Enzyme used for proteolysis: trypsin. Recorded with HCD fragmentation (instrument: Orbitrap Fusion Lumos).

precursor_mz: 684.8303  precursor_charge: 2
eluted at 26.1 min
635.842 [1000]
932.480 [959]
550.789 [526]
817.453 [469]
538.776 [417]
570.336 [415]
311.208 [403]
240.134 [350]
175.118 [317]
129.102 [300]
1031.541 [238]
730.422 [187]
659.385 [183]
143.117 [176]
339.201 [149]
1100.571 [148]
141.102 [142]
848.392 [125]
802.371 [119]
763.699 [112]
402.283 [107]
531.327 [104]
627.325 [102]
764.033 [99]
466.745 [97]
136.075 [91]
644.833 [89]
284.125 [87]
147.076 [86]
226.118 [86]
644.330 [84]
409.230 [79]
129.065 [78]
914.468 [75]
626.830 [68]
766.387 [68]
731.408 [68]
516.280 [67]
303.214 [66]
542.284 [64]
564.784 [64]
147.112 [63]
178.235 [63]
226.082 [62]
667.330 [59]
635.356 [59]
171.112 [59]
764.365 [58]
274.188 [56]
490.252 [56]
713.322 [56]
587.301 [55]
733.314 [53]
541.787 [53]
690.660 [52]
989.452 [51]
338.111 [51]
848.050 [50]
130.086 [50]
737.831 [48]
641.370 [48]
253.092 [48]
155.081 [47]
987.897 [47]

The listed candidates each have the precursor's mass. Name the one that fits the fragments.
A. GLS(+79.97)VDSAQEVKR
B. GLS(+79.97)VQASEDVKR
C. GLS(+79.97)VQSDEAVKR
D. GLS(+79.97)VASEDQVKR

Choose A, GLS(+79.97)VDSAQEVKR. b and y ions that find a matching peak: 14 for A, 9 for B, 9 for C and 9 for D.

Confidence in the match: 99%
Annotated peaks:
  143.117 a2
  171.112 b2
  175.118 y1
  240.134 b3-H3PO4
  303.214 y2
  338.111 b3
  339.201 b4-H3PO4
  402.283 y3
  409.230 y7++
  466.745 y8++
  516.280 y9++
  531.327 y4
  550.789 y10-H3PO4++
  635.842 prec-H3PO4++
  641.370 y5-H2O
  659.385 y5
  730.422 y6
  817.453 y7
  914.468 y8-H2O
  932.480 y8
  1031.541 y9
  1100.571 y10-H3PO4